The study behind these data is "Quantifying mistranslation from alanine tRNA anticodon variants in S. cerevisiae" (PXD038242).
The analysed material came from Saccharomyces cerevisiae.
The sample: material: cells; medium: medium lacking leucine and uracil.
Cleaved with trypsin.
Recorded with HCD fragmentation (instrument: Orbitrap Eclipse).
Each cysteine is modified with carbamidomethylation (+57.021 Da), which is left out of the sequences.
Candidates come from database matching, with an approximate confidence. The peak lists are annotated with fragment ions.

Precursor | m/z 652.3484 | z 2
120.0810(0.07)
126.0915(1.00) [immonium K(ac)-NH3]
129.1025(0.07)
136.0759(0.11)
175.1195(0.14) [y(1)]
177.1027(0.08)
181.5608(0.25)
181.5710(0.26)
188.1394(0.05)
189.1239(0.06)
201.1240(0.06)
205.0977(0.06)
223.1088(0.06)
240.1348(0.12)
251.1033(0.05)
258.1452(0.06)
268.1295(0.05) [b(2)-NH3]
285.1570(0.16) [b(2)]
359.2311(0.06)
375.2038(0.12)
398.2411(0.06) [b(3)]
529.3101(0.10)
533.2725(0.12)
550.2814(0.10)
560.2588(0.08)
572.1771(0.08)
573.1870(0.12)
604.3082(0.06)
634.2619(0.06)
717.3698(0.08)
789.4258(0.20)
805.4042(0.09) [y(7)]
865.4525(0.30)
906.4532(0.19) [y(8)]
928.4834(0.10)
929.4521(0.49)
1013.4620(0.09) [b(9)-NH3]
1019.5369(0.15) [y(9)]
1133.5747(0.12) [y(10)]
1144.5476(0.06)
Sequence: K(+42.01)NITDESLSVR
Est. probability: 0.99
Modified residues: acetylation on K1
Chemical formula: C54H94N16O21
Error: +3.3 ppm
Explained intensity: 37%
Protein: GID complex subunit 5 (VID28, P40547)
Organism: Saccharomyces cerevisiae
Observed mass: 1302.682 Da
Residues whose order the peaks leave open: D5-V10